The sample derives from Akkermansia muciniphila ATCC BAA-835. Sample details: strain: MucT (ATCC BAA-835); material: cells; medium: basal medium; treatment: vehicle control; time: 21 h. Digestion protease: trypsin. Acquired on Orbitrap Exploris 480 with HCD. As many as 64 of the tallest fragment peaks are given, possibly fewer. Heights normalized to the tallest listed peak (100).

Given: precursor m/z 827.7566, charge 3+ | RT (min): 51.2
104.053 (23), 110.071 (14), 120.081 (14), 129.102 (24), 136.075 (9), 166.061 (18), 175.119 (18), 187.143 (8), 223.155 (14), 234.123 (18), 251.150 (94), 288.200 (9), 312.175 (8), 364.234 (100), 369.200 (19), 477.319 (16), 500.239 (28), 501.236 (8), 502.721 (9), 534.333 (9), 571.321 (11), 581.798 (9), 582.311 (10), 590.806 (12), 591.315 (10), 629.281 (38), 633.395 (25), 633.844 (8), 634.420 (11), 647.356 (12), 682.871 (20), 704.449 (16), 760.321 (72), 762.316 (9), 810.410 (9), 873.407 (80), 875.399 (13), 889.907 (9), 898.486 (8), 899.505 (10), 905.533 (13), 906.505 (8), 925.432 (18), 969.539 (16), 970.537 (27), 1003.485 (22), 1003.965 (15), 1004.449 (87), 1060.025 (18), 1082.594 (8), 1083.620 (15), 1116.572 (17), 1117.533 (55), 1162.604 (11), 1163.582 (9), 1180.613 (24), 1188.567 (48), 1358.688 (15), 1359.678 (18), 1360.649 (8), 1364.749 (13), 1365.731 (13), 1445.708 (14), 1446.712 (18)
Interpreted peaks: 104.053 -> immonium M | 110.071 -> immonium H | 175.119 -> y1+ | 223.155 -> a2+ | 251.150 -> b2+ | 312.175 -> y2+ | 364.234 -> b3+ | 369.200 -> y3+ | 477.319 -> b4+ | 500.239 -> y4+ | 502.721 -> y8++ | 534.333 -> b5+ | 581.798 -> b13-H2O++ | 590.806 -> b13++ | 629.281 -> y5+ | 647.356 -> b14++ | 682.871 -> b15++ | 704.449 -> b7+ | 760.321 -> y6+ | 873.407 -> y7+ | 1004.449 -> y8+ | 1117.533 -> y9+ | 1162.604 -> b13-H2O+ | 1180.613 -> b13+ | 1188.567 -> y10+ | 1358.688 -> y12+ | 1364.749 -> b15+ | 1445.708 -> y13+ | 1446.712 -> y13+ isotope
Interpretation: LHLIGVAGSGMSGLALMLMEMGHR, 0.99
Modifications: none; Calculated mass: 2480.2524 Da; Explained intensity: 66%; Backbone bonds with an ion: 18 of 23; Source protein: Multifunctional fusion protein (murB, B2UPW2); Protein positions: 18-41; Species: Akkermansia muciniphila; Observed mass: 2480.248 Da; Stretches of unproven order: L1-H2, V6-A7, G8-M11